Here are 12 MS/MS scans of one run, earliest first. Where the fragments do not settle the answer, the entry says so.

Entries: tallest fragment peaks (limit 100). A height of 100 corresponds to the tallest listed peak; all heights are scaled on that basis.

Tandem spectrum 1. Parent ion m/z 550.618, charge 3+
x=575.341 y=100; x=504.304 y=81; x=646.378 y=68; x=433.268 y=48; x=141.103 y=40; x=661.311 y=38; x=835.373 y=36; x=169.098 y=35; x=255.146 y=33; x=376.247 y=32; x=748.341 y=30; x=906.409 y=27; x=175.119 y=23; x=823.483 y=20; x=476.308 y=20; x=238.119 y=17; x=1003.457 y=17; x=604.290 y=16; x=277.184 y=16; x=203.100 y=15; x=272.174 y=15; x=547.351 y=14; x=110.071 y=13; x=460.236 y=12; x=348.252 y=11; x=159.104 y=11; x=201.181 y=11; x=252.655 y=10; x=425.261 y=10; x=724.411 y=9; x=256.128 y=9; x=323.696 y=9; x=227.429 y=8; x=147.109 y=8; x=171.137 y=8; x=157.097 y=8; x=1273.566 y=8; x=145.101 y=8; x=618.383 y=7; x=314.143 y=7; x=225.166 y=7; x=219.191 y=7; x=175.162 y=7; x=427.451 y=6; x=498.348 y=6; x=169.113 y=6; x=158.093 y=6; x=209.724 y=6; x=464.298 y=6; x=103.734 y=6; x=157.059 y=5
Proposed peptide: (+304.21)-AGAAAPASSGGSGMPR selected as M+1
Conf.: secure, 99%
Explained intensity: 76%; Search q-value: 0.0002; Residues whose order the peaks leave open: G11-S12, G13-M14
Assigned peaks: 141.103 -> AP-CO internal, 158.093 -> y1-NH3+, 169.098 -> AP internal, 175.119 -> y1+, 238.119 -> PAS-H2O internal, 255.146 -> y2-NH3+, 256.128 -> PAS internal, 272.174 -> y2+, 348.252 -> a1+, 376.247 -> b1+, 433.268 -> b2+, 460.236 -> y4+, 476.308 -> a3+, 504.304 -> b3+, 547.351 -> a4+, 575.341 -> b4+, 604.290 -> y6+, 618.383 -> a5+, 646.378 -> b5+, 661.311 -> y7+, 748.341 -> y8+, 835.373 -> y9+, 906.409 -> y10+, 1003.457 -> y11+

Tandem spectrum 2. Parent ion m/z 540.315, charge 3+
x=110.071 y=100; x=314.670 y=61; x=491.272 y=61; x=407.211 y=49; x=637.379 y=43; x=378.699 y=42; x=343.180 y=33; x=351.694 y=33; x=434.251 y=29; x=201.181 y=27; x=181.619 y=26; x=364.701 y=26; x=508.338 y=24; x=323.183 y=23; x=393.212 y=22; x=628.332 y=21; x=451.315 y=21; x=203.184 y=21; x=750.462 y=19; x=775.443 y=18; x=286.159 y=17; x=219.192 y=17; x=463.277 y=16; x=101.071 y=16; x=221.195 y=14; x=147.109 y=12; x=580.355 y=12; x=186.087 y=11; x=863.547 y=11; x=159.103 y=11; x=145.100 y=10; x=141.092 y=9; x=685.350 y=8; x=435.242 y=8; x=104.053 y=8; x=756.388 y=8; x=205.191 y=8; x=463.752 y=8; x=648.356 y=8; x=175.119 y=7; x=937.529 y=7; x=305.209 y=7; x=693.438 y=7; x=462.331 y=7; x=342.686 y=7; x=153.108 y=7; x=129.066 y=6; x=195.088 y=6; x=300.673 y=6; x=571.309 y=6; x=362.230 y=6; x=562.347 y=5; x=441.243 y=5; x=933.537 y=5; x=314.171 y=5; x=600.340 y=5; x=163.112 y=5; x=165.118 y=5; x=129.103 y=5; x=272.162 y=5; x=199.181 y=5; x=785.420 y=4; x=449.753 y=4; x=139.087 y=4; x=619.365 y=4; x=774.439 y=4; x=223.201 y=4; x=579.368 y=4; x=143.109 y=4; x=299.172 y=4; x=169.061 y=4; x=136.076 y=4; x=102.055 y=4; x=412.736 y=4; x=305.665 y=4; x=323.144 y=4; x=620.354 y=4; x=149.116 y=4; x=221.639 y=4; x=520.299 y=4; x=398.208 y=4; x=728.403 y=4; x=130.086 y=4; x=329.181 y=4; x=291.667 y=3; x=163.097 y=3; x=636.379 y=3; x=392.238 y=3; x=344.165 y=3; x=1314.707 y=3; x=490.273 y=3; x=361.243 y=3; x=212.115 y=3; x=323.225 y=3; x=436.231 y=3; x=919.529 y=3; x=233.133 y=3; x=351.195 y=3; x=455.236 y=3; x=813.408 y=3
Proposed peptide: (+304.21)-EHGQLIE(+57.02)K(+304.21)
Conf.: favoured, 75%
Competing matches: none of these, outside chance, 25%
Assigned peaks: 101.071 -> Q immonium, 102.055 -> E immonium, 110.071 -> H immonium, 286.159 -> b2++, 299.172 -> GQL internal, 305.209 -> cleaved tag, 305.665 -> b3-H2O++, 314.670 -> b3++, 323.144 -> HGQ internal, 378.699 -> b4++, 434.251 -> b1+, 435.242 -> b5++, 436.231 -> HGQL internal, 451.315 -> y1+, 571.309 -> b2+, 600.340 -> a3+, 619.365 -> y2-H2O+, 620.354 -> y2-NH3+, 628.332 -> b3+, 637.379 -> y2+, 750.462 -> y3+, 756.388 -> b4+, 863.547 -> y4+

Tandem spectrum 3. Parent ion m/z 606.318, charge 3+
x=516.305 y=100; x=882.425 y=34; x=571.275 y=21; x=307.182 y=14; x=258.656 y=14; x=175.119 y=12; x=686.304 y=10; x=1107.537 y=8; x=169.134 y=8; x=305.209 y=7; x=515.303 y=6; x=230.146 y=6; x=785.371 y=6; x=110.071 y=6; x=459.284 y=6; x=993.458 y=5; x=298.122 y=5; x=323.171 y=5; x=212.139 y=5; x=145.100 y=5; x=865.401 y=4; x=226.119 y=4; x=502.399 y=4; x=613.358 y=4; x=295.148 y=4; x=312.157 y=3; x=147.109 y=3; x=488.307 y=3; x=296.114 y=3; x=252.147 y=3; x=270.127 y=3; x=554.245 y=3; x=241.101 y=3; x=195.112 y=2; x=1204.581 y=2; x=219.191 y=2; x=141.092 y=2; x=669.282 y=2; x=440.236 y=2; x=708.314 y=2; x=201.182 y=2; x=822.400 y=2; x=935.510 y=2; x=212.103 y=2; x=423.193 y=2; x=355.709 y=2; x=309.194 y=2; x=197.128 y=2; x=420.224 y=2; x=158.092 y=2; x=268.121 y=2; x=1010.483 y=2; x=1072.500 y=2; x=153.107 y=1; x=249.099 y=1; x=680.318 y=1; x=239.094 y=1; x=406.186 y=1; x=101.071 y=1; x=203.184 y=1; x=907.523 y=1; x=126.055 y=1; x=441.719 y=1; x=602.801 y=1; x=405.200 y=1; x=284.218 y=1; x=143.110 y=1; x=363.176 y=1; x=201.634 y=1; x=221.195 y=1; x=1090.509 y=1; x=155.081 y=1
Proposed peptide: (+304.21)-PGGPPPQPVDMQHR
Conf.: secure, 99%
Explained intensity: 70%; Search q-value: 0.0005; Residues whose order the peaks leave open: P1-G2, Q12-H13
Assigned peaks: 101.071 -> Q immonium, 110.071 -> H immonium, 155.081 -> GP internal, 158.092 -> y1-NH3+, 169.134 -> PV-CO internal, 175.119 -> y1+, 195.112 -> PP internal, 197.128 -> PV internal, 212.103 -> GGP internal, 226.119 -> PQ internal, 295.148 -> y2-NH3+, 312.157 -> PVD internal, 323.171 -> PPQ internal, 420.224 -> PPPQ internal, 440.236 -> y3+, 441.719 -> y7++, 459.284 -> b2+, 488.307 -> a3+, 516.305 -> b3+, 554.245 -> y4-NH3+, 571.275 -> y4+, 602.801 -> y10++, 613.358 -> b4+, 669.282 -> y5-NH3+, 686.304 -> y5+, 708.314 -> PVDMQH internal, 785.371 -> y6+, 865.401 -> y7-NH3+, 882.425 -> y7+, 993.458 -> y8-NH3+, 1010.483 -> y8+, 1090.509 -> y9-NH3+, 1107.537 -> y9+, 1204.581 -> y10+

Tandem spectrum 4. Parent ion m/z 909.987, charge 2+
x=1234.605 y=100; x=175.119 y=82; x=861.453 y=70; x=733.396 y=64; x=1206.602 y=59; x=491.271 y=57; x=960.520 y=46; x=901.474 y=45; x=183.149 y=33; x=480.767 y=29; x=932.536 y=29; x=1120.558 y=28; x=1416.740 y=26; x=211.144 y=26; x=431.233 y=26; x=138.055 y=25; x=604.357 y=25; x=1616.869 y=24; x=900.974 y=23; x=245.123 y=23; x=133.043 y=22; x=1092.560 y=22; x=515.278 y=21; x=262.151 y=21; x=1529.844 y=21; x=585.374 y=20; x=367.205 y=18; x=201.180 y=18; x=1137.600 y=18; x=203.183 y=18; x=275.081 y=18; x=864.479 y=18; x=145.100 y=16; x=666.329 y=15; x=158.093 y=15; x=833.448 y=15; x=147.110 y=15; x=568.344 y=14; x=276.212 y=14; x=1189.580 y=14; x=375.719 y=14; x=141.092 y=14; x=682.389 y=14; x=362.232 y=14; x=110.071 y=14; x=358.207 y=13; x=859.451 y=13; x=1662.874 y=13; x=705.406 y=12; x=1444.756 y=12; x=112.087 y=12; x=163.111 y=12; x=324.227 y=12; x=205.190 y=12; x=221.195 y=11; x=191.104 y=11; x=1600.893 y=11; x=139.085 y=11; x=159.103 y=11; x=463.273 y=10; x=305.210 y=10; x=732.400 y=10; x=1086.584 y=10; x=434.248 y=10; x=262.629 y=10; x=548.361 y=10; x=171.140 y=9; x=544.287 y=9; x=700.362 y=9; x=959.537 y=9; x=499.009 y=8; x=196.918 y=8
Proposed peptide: (+304.21)-E(+57.02)LEQVC(+57.02)NPIISR
Conf.: favoured, 75%
Competing matches: none of these, outside chance, 25%
Assigned peaks: 112.087 -> R-NH3 immonium, 133.043 -> C(cam) immonium, 158.093 -> y1-NH3+, 175.119 -> y1+, 183.149 -> PI-CO internal, 211.144 -> PI internal, 245.123 -> y2-NH3+, 262.151 -> y2+, 275.081 -> C(+57.02)N internal, 324.227 -> PII internal, 358.207 -> y3-NH3+, 463.273 -> a1+, 491.271 -> b1+, 568.344 -> y5-NH3+, 585.374 -> y5+, 604.357 -> b2+, 682.389 -> y6-NH3+, 705.406 -> a3+, 733.396 -> b3+, 859.451 -> y7+, 861.453 -> b4+, 900.974 -> p-H2O++, 901.474 -> p-NH3++, 932.536 -> a5+, 960.520 -> b5+, 1086.584 -> y9+, 1092.560 -> a6+, 1120.558 -> b6+, 1206.602 -> a7+, 1234.605 -> b7+, 1416.740 -> a9+, 1444.756 -> b9+

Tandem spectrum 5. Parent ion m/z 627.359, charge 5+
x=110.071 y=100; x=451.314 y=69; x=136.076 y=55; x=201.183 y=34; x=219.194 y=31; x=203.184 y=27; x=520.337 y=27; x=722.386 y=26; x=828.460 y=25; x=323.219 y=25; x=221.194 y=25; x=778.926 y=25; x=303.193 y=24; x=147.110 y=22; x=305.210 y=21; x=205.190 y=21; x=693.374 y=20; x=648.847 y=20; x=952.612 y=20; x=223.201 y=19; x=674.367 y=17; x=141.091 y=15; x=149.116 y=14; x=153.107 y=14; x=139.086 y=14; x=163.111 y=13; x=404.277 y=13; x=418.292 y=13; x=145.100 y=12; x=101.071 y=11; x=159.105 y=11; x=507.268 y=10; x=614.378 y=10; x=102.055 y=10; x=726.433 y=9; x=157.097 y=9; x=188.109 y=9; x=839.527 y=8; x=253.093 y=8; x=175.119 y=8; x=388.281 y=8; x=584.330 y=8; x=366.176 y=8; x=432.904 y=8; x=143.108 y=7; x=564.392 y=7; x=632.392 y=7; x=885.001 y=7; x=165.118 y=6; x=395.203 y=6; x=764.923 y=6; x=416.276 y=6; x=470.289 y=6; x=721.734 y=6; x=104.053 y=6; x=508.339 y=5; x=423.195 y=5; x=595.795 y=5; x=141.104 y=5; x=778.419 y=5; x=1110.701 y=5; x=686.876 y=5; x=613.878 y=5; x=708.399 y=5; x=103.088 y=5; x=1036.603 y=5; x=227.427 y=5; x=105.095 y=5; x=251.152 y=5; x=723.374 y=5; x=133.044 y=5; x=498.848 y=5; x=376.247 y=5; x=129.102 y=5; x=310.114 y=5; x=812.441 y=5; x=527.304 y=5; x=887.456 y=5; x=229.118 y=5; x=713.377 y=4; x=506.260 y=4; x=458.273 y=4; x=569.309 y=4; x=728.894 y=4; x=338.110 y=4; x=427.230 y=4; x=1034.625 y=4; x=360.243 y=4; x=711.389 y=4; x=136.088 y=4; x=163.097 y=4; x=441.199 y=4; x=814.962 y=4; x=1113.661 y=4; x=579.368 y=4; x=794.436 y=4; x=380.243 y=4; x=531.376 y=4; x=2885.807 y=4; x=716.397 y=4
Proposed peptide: (+304.21)-SDK(+304.21)NNEFIVIHNGIITNYK(+304.21) selected as M+1
Conf.: probable, 85%
Competing matches: (+304.21)-SDK(+304.21)NNEFIVIHN(+0.98)GIITNYK(+304.21), outside chance, 15%
A deamidated peptide is hard to tell from a heavier isotope of the unmodified one.
Explained intensity: 35%; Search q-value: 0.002; Residues whose order the peaks leave open: S1-D2, H11-N17
Assigned peaks (best match): 102.055 -> E immonium, 110.071 -> H immonium, 136.076 -> Y immonium, 305.210 -> cleaved tag, 451.314 -> y1+, 470.289 -> b3++, 507.268 -> b2+, 527.304 -> b4++, 584.330 -> b5++, 614.378 -> y2+, 648.847 -> b6++, 711.389 -> y3-NH3+, 713.377 -> b7-H2O++, 722.386 -> b7++, 778.926 -> b8++, 812.441 -> y4-NH3+, 828.460 -> b9++, 885.001 -> b10++

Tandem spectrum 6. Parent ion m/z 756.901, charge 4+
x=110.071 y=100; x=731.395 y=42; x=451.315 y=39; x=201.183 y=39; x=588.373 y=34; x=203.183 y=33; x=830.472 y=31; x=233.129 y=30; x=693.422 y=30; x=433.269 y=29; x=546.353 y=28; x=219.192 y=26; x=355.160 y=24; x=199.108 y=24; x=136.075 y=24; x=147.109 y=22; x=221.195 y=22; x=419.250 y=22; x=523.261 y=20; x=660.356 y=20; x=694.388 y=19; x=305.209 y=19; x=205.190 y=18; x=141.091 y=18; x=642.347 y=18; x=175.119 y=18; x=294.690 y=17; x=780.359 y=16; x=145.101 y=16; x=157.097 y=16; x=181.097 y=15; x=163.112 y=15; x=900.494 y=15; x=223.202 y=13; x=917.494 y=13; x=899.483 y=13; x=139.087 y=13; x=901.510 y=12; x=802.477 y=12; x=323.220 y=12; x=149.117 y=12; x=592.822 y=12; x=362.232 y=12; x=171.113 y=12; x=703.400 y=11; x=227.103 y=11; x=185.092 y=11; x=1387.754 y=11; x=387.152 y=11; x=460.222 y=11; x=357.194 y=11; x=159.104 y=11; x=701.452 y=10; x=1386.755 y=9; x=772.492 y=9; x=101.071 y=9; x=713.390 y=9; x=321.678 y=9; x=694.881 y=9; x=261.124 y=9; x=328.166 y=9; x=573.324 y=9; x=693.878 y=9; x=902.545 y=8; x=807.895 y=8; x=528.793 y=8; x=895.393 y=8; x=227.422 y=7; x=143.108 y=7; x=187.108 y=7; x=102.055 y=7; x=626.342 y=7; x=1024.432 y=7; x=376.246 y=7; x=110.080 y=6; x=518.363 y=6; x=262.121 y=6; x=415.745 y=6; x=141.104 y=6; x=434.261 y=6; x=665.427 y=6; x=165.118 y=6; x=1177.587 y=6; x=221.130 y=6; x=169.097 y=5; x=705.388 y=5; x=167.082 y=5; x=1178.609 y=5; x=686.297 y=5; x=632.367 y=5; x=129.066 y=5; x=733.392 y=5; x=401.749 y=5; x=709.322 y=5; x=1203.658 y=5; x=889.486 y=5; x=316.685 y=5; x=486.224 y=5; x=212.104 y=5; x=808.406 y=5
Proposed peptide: (+304.21)-GGPGSAVSPYPTFNPSSDVEALHK(+304.21) selected as M+2
Conf.: probable, 95%
Explained intensity: 38%; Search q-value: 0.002; Residues whose order the peaks leave open: P3-G4, P9-N14, P15-E20
Assigned peaks: 102.055 -> E immonium, 110.071 -> H immonium, 136.075 -> Y immonium, 294.690 -> y2++, 305.209 -> cleaved tag, 362.232 -> b1+, 387.152 -> PSSD internal, 419.250 -> b2+, 451.315 -> y1+, 573.324 -> b4+, 588.373 -> y2+, 592.822 -> y8-H2O++, 632.367 -> a5+, 642.347 -> b5-H2O+, 660.356 -> b5+, 693.878 -> y10++, 701.452 -> y3+, 703.400 -> a6+, 713.390 -> b6-H2O+, 731.395 -> b6+, 772.492 -> y4+, 830.472 -> b7+, 899.483 -> b8-H2O+, 900.494 -> b8-H2O+ isotope, 917.494 -> b8+, 1386.755 -> y10+, 1387.754 -> y10+ isotope

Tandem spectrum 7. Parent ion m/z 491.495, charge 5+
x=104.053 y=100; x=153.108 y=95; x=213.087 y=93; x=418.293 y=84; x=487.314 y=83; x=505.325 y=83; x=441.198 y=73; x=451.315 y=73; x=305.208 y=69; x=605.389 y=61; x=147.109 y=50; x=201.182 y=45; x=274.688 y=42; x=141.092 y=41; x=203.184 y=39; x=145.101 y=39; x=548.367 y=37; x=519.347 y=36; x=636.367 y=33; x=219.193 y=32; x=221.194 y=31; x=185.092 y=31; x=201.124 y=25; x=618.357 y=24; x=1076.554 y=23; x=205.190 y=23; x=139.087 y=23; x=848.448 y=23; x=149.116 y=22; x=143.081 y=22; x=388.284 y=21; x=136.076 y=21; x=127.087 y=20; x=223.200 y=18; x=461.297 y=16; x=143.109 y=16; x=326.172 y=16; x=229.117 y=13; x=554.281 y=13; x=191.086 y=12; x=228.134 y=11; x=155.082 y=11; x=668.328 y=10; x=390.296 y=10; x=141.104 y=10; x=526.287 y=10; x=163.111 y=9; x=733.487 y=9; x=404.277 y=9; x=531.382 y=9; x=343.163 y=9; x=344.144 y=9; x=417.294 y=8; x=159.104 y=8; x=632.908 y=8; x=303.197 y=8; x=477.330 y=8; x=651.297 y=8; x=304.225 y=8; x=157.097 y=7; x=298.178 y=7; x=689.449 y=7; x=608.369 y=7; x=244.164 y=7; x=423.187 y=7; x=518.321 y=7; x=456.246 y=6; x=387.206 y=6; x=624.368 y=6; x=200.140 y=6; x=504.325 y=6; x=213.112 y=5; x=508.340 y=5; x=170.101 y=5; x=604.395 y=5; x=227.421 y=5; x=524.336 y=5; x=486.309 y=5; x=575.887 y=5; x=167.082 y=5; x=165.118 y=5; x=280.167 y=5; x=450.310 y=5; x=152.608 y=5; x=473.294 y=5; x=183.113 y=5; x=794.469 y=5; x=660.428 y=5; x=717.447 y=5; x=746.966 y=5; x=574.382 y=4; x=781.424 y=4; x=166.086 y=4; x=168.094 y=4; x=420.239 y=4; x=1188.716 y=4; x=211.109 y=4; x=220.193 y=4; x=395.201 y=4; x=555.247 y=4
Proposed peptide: unassigned

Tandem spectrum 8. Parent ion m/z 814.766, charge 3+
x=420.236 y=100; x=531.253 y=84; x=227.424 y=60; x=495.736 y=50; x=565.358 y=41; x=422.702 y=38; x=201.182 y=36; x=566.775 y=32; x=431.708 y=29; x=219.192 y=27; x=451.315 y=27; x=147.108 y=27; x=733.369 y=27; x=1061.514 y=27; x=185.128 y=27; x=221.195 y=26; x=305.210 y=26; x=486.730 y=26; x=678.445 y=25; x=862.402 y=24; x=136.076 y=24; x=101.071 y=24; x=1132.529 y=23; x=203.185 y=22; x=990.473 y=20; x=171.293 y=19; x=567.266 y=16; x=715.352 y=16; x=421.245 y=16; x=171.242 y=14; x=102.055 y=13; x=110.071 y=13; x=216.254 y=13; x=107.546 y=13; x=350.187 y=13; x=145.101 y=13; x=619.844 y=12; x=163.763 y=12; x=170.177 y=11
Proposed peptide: (+304.21)-DPDTEQAALAAVDYINK(+304.21)
Conf.: secure, 99%
Explained intensity: 39%; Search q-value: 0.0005; Residues whose order the peaks leave open: P2-T4, L9-Y14
Assigned peaks: 101.071 -> Q immonium, 102.055 -> E immonium, 136.076 -> Y immonium, 305.210 -> cleaved tag, 420.236 -> b1+, 451.315 -> y1+, 565.358 -> y2+, 678.445 -> y3+, 715.352 -> b4-H2O+, 733.369 -> b4+, 862.402 -> b5+, 990.473 -> b6+, 1061.514 -> b7+, 1132.529 -> b8+

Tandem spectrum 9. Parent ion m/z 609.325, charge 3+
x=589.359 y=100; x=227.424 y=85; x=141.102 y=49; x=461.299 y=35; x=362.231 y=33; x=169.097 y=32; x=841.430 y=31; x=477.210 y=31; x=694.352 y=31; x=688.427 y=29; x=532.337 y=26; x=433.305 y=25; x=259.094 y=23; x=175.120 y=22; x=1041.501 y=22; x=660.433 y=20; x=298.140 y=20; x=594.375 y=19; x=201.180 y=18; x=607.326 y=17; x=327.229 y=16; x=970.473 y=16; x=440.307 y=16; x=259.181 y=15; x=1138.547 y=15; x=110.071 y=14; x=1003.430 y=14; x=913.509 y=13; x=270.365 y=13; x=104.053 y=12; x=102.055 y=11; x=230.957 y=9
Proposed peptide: (+304.21)-GVAGVPAEFSIW(+31.99)TR
Conf.: probable, 85%
Competing matches: none of these, outside chance, 15%
Explained intensity: 68%; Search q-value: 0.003; Residues whose order the peaks leave open: I11-T13
Assigned peaks: 102.055 -> E immonium, 141.102 -> PA-CO internal, 169.097 -> PA internal, 175.120 -> y1+, 298.140 -> PAE internal, 362.231 -> b1+, 433.305 -> a2+, 461.299 -> b2+, 477.210 -> y3-NH3+, 532.337 -> b3+, 589.359 -> b4+, 607.326 -> y4+, 660.433 -> a5+, 688.427 -> b5+, 694.352 -> y5+, 841.430 -> y6+, 970.473 -> y7+, 1041.501 -> y8+, 1138.547 -> y9+

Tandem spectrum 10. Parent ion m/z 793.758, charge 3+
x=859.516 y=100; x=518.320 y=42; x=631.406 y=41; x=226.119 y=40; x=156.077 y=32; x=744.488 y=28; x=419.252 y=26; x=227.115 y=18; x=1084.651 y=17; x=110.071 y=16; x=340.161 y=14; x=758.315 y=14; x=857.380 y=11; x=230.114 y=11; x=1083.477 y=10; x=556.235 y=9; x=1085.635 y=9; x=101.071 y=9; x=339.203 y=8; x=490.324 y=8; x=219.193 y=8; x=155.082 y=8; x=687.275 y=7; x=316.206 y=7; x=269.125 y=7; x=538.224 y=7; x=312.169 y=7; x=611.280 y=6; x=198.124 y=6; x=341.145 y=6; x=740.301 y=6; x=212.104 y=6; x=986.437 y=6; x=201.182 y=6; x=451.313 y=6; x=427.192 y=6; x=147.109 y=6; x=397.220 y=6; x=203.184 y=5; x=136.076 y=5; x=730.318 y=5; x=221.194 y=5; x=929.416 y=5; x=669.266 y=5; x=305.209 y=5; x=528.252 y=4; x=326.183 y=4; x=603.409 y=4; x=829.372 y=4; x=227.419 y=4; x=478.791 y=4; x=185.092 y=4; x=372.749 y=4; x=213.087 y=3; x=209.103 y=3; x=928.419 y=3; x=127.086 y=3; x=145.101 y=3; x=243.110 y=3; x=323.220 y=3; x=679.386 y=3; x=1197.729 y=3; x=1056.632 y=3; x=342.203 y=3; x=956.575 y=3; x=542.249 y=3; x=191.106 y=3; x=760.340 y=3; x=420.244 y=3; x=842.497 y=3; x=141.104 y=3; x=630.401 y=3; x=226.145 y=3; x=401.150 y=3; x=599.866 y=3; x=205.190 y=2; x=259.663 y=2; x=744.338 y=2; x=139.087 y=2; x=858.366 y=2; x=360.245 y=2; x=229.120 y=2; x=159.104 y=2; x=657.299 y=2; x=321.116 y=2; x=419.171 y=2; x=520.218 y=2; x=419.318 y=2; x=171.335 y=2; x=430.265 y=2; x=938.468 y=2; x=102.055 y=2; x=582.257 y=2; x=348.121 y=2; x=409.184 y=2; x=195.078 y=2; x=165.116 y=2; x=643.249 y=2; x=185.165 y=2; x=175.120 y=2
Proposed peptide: (+304.21)-NVLLDPQLVPGGGASEMAVAH
Conf.: secure, 99%
Explained intensity: 68%; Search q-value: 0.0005; Residues whose order the peaks leave open: G12-A14
Assigned peaks: 101.071 -> Q immonium, 102.055 -> E immonium, 110.071 -> H immonium, 127.086 -> PG-CO internal, 155.082 -> PG internal, 156.077 -> y1+, 185.092 -> DP-CO internal, 198.124 -> PQ-CO internal, 209.103 -> y2-H2O+, 212.104 -> PGG internal, 213.087 -> DP internal, 226.119 -> PQ internal, 227.115 -> y2+, 229.120 -> LD internal, 243.110 -> GGGA internal, 269.125 -> PGGG internal, 326.183 -> y3+, 339.203 -> PQL internal, 340.161 -> PGGGA internal, 341.145 -> DPQ internal, 342.203 -> LLD internal, 348.121 -> SEM internal, 397.220 -> y4+, 419.252 -> b1+, 427.192 -> PGGGAS internal, 490.324 -> a2+, 518.320 -> b2+, 528.252 -> y5+, 542.249 -> y12++, 603.409 -> a3+, 631.406 -> b3+, 657.299 -> y6+, 744.338 -> y7+, 744.488 -> b4+, 842.497 -> b5-NH3+, 859.516 -> b5+, 929.416 -> y10+, 956.575 -> b6+, 986.437 -> y11+, 1056.632 -> a7+, 1083.477 -> y12+, 1084.651 -> b7+, 1197.729 -> b8+

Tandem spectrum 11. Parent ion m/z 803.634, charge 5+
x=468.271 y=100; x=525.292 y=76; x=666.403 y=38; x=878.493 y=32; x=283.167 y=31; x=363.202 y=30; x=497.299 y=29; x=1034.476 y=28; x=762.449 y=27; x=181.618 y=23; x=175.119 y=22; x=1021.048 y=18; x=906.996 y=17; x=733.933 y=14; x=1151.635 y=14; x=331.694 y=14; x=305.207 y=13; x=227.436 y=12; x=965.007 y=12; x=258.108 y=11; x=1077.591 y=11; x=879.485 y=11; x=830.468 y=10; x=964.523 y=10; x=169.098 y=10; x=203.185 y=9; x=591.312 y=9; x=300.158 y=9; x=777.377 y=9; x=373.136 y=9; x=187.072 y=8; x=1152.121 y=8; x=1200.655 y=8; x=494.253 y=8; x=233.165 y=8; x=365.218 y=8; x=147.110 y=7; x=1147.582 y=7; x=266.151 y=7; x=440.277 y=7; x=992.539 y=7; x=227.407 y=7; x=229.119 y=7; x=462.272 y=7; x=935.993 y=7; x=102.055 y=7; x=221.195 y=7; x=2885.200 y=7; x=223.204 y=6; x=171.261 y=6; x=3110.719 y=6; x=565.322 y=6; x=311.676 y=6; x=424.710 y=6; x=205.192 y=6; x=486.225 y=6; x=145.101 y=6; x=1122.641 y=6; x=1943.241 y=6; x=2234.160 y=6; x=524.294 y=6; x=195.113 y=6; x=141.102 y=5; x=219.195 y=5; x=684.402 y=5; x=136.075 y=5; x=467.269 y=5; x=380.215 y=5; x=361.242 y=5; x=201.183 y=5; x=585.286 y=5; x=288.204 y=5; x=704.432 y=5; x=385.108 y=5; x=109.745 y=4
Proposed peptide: (+304.21)-YPPPAVEADAADIVFLIDSSDGVK(+304.21)PD(+57.02)GIAHIR
Conf.: outside chance, 30%
Competing matches: none of these, favoured, 70%
Assigned peaks: 102.055 -> E immonium, 136.075 -> Y immonium, 175.119 -> y1+, 258.108 -> ADA internal, 266.151 -> PPA internal, 288.204 -> y2+, 363.202 -> PPPA internal, 365.218 -> PPAV internal, 373.136 -> DAAD internal, 440.277 -> a1+, 462.272 -> PPPAV internal, 468.271 -> b1+, 565.322 -> b2+, 591.312 -> PPPAVE internal, 666.403 -> y6+, 684.402 -> y9++, 733.933 -> y10++, 762.449 -> y11++, 830.468 -> b5+, 906.996 -> y14++, 964.523 -> y15++, 1021.048 -> y16++, 1077.591 -> y17++, 1200.655 -> y19++

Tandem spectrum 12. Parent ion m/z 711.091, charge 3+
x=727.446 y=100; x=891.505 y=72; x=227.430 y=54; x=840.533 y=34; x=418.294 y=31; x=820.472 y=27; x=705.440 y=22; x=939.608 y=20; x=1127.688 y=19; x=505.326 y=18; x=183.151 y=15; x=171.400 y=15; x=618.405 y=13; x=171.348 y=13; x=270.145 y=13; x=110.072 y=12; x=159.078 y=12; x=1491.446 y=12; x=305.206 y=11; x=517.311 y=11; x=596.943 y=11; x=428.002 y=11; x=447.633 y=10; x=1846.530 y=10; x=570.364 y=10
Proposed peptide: (+304.21)-LSLSN(+0.98)AISTVLPLTQLR
Conf.: probable, 90%
Explained intensity: 64%; Residues whose order the peaks leave open: S8-T9, P12-L13, T14-R17
Assigned peaks: 418.294 -> b1+, 505.326 -> b2+, 517.311 -> y4+, 618.405 -> b3+, 705.440 -> b4+, 727.446 -> y6+, 820.472 -> b5+, 840.533 -> y7+, 891.505 -> b6+, 939.608 -> y8+, 1127.688 -> y10+

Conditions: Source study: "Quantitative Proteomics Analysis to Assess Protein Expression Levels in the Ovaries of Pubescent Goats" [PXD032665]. The analysed material came from Capra hircus. Recorded for this sample: strain: Anhui white goat; material: ovary; itraq mix: prepubertal and pubertal ovaries. The protein sample was treated with trypsin for digestion. Analysis was carried out on Q Exactive HF.